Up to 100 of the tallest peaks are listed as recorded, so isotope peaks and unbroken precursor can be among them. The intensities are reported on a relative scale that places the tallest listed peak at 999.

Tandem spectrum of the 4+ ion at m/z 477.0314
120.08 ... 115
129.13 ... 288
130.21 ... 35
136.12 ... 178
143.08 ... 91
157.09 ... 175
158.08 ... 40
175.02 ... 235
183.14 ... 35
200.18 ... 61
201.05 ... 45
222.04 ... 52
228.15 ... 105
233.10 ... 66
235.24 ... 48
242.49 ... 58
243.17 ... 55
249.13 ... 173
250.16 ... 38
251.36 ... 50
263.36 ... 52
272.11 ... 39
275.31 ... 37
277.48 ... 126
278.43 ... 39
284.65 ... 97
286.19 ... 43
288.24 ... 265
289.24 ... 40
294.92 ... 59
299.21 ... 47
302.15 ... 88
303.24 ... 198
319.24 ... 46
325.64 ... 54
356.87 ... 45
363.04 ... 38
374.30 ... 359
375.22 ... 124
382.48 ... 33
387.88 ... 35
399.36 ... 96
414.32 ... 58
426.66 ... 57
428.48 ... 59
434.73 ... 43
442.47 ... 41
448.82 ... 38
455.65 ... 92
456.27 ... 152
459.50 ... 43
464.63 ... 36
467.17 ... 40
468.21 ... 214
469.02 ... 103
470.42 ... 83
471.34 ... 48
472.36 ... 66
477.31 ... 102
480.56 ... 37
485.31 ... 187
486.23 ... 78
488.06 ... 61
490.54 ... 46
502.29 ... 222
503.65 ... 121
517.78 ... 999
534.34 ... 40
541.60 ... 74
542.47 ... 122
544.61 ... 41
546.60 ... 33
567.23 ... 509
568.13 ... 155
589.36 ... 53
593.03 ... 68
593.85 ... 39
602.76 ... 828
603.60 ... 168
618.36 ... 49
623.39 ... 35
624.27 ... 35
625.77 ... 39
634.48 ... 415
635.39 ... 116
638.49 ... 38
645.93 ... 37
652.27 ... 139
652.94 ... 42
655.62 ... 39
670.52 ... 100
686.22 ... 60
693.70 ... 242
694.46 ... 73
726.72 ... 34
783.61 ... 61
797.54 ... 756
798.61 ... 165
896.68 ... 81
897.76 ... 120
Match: VRTLAELIHVAVTQAQR, probability 99%
Modified residues: none; Elemental formula: C83H145N27O24; Error: +0.5 ppm; Bond coverage: 12 of 16; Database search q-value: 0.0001; Order not fixed by the main ion series: V1-L4, A11-V12
Peak identities: 175.02 is y1, 228.15 is a2, 286.19 is y2-NH3, 303.24 is y2, 374.30 is y3, 375.22 is y3+i, 448.82 is b8^2, 455.65 is y12^3, 470.42 is b4, 485.31 is y4-NH3, 486.23 is y4-NH3+i, 502.29 is y4, 517.78 is b9^2, 567.23 is b10^2, 602.76 is b11^2 or y16^3, 652.27 is b12^2, 670.52 is b6, 693.70 is b13-H2O^2, 783.61 is b7, 896.68 is b8

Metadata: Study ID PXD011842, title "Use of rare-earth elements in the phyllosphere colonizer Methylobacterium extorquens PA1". The sample material stems from Methylorubrum extorquens PA1. Recorded for this sample: strain: PA1; material: bacterial cells. The peptides come from proteins digested with trypsin. Fragment spectra were generated by HCD and measured on Orbitrap Fusion. MS2 resolution: low (0.5 m/z tolerance).